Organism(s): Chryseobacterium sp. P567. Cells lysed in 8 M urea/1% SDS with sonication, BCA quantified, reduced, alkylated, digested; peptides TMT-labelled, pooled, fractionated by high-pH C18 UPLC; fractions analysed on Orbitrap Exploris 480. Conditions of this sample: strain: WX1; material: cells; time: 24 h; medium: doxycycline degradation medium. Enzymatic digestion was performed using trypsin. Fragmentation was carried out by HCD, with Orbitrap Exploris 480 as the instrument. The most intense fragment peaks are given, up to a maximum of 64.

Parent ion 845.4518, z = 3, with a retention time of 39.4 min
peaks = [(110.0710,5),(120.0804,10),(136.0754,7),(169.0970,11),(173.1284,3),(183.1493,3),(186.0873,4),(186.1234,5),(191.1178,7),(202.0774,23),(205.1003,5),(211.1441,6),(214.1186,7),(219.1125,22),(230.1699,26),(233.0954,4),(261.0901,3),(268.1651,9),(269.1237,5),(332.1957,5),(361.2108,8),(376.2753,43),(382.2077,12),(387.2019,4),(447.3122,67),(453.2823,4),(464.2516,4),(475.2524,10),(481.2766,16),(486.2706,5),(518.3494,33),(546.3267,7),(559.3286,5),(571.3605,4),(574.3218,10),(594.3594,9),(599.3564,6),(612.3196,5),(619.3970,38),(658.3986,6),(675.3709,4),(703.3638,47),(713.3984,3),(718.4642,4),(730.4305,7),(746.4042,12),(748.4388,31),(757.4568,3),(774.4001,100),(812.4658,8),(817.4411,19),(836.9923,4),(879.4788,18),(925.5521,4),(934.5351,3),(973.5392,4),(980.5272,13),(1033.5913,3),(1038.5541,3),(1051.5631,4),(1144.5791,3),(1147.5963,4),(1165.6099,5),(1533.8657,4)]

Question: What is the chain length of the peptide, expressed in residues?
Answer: 23 residues in total.

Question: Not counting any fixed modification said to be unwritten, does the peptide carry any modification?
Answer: Yes, record a TMT 6/10/11-plex tag on K23.

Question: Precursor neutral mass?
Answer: Neutral mass = 3 × (m/z − 1.00728) = 2533.334 Da.

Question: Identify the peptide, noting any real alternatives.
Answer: {"FALPAVNVIGSSNVNATMETAAK[TMT6plex]": "99%"}

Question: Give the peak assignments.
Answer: y2 (447.3122); y1 (376.2753); y4 (619.3970); y3 (518.3494); y5 (748.4388); intact tag (230.1699); b2 (219.1125); y6 (879.4788); int PAVNV (481.2766); y7 (980.5272); int PAVN (382.2077); int PA (169.0970); immonium F (120.0804); int PAV (268.1651); int PAVNVI (594.3594); b8 (812.4658); a2 (191.1178); y5-H2O (730.4305); int VN (214.1186); b6 (599.3564); int LP (211.1441); int VN-CO (186.1234); y9 (1165.6099); b3 (332.1957); int TM-CO (205.1003); a6 (571.3605); y9-H2O (1147.5963); int TM (233.0954); y8 (1051.5631); int NA (186.0873); b9 (925.5521); int LP-CO (183.1493); b7 (713.3984); int ME (261.0901)

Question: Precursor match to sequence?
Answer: We calculate m/z 845.4544, so the error is -3.1 ppm.